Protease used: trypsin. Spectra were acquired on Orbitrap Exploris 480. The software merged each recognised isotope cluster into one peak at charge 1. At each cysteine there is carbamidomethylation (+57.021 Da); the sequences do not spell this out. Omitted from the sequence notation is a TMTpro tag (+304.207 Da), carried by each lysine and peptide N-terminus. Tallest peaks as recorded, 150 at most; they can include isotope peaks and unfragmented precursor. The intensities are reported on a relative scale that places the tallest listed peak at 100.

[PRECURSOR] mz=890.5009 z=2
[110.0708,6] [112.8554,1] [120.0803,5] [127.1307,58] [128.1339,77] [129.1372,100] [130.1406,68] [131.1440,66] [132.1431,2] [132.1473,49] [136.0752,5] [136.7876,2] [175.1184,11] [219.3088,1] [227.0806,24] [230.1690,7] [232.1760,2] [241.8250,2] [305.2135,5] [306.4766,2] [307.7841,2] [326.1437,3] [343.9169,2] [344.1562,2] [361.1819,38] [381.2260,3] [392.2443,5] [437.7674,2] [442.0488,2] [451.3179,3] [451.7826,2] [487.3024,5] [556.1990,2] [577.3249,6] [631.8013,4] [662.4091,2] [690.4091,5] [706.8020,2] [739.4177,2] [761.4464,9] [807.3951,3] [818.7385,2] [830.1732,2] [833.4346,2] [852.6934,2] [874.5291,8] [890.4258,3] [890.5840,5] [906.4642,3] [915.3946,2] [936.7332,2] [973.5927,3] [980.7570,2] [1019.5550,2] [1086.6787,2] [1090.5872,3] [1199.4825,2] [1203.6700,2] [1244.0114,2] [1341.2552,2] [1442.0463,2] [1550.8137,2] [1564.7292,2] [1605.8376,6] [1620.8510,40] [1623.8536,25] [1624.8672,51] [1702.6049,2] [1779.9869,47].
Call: SANIALVLFADGER [99%]
Modified residues: only the fixed ones
Formula: C73[13C]7H131N19[15N]2O24
Precursor mass error: +1.2 ppm
Share of listed intensity explained: 71%
Labelled peaks: 120.0803 -> imm(F), 127.1307 -> tag reporter, 128.1339 -> tag reporter, 129.1372 -> tag reporter, 130.1406 -> tag reporter, 131.1440 -> tag reporter, 132.1431 -> tag reporter, 132.1473 -> tag reporter, 175.1184 -> y1, 305.2135 -> intact tag, 344.1562 -> y3-17, 361.1819 -> y3, 392.2443 -> b1, 577.3249 -> b3, 662.4091 -> a4, 690.4091 -> b4, 761.4464 -> b5, 807.3951 -> y7, 874.5291 -> b6, 906.4642 -> y8, 973.5927 -> b7, 1019.5550 -> y9, 1086.6787 -> b8, 1090.5872 -> y10, 1203.6700 -> y11, 1779.9869 -> p